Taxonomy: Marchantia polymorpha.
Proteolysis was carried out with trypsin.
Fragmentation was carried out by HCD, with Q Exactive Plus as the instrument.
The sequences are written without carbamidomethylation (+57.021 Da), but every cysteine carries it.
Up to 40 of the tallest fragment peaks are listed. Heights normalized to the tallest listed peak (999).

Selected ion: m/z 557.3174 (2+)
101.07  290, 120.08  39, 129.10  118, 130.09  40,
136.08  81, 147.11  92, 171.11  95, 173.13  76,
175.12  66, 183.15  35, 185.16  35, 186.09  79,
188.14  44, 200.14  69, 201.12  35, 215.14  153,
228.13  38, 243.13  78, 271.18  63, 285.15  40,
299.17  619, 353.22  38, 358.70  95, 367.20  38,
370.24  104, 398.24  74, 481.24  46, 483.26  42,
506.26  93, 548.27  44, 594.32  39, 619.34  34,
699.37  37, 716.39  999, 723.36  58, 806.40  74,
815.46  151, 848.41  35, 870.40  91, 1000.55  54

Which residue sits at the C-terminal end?
K (lysine).

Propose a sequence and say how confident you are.
LGQVPISNASK - almost certain

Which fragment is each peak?
101.07 is immonium Q; 129.10 is y1-H2O; 130.09 is y1-NH3; 147.11 is y1; 171.11 is b2; 173.13 is int. IS-CO; 186.09 is int. GQ; 200.14 is int. QV-CO; 201.12 is int. IS; 228.13 is int. QV; 271.18 is a3; 285.15 is int. GQV; 299.17 is b3; 358.70 is y7^2; 370.24 is a4; 398.24 is b4; 483.26 is int. PISNA; 506.26 is y5; 619.34 is y6; 699.37 is y7-NH3; 716.39 is y7; 815.46 is y8; 1000.55 is y10

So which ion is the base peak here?
m/z 716.39: y7, the last 7 residues (PISNASK), charge 1+.

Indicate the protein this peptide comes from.
Citrate synthase (AXG93_1433s1090, A0A176WA80), residues 507 to 517 (not unique: other genes encoding it, 1).

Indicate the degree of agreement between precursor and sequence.
The mass error is +1.1 ppm, as the calculated m/z is 557.3168.

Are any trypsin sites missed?
The peptide contains none.